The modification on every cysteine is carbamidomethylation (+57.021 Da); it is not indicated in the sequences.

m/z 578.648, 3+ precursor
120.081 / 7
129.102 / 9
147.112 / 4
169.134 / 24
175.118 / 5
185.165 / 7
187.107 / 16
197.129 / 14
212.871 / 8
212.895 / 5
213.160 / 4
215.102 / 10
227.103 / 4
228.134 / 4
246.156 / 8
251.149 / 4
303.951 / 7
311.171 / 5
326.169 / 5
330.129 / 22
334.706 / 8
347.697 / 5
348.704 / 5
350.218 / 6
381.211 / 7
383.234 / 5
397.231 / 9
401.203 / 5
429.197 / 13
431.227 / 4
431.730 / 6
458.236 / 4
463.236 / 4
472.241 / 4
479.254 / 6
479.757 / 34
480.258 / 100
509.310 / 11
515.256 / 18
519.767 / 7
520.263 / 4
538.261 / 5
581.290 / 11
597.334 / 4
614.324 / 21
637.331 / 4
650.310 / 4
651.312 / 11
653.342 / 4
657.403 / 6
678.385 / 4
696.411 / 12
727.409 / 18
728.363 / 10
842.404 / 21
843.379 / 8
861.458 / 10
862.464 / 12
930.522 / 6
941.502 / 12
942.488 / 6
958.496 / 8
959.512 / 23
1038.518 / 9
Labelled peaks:
ion	m/z
y1+ +K	147.11
y3+ +FS	381.21
y5+ +AE	581.29
y6+ +F	728.36
y7+ +N	842.40
y9+ +PV	1038.52
y9++	519.77
b2++ +KK	129.10
b5+ +NPE	597.33
b6+ +V	696.41
b6++	348.70
b7++ +P	397.23
b6-H2O+	678.39
imm F	120.08
Assignment: KKNPEVPVNFAEFSK
Reliability: 99%
Modified residues: none; Chemical formula: C80H124N20O23; Calculated monoisotopic mass: 1732.9148 Da; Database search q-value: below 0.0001; From protein: High mobility group protein B3 (HMGB3, O15347); Protein's organism: Homo sapiens; Order not fixed by the main ion series: N3-E5, A11-E12, F13-S14

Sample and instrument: Sample species: Homo sapiens. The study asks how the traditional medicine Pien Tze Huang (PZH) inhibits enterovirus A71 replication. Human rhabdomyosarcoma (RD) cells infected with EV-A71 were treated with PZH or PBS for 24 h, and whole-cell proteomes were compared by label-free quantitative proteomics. Sample conditions: run type: blank. Digest: trypsin. How were the spectra acquired? On Q Exactive HF, using HCD.